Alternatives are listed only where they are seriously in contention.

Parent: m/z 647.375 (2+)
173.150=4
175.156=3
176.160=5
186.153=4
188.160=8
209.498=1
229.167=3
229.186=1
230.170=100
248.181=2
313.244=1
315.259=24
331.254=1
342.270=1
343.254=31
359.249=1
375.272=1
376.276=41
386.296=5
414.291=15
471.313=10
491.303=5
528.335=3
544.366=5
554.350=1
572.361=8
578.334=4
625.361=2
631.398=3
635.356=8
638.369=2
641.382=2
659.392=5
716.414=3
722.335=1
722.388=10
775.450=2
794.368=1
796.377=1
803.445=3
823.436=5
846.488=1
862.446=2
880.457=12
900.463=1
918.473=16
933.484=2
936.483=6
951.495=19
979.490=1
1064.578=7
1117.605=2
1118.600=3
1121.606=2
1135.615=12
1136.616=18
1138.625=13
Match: (tmt)-LAGTSGSDK(tmt)
Reliability: 99%
Molecular formula: C49[13C]8H98N12[15N]2O19; Calculated mass: 1292.7342 Da; Matched intensity: 76%; Bonds covered: 8 of 8; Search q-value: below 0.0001; Species: Homo sapiens
Assigned peaks: 230.170 (cleaved tag) | 315.259 (a(1)) | 343.254 (b(1)) | 359.249 (y(1)-NH3) | 376.276 (y(1)) | 386.296 (a(2)) | 414.291 (b(2)) | 471.313 (b(3)) | 491.303 (y(2)) | 544.366 (a(4)) | 554.350 (b(4)-H2O) | 572.361 (b(4)) | 578.334 (y(3)) | 631.398 (a(5)) | 635.356 (y(4)) | 638.369 (parent-H2O 2+) | 641.382 (b(5)-H2O) | 659.392 (b(5)) | 716.414 (b(6)) | 722.388 (y(5)) | 775.450 (a(7)) | 803.445 (b(7)) | 823.436 (y(6)) | 862.446 (y(7)-H2O) | 880.457 (y(7)) | 900.463 (b(8)-H2O) | 918.473 (b(8)) | 933.484 (y(8)-H2O) | 951.495 (y(8))

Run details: Organism: Homo sapiens. Sample details: run type: fraction series; material: cells; fraction: 4. Enzymatic digestion was performed using trypsin. Instrument: Q Exactive HF; fragmentation: HCD.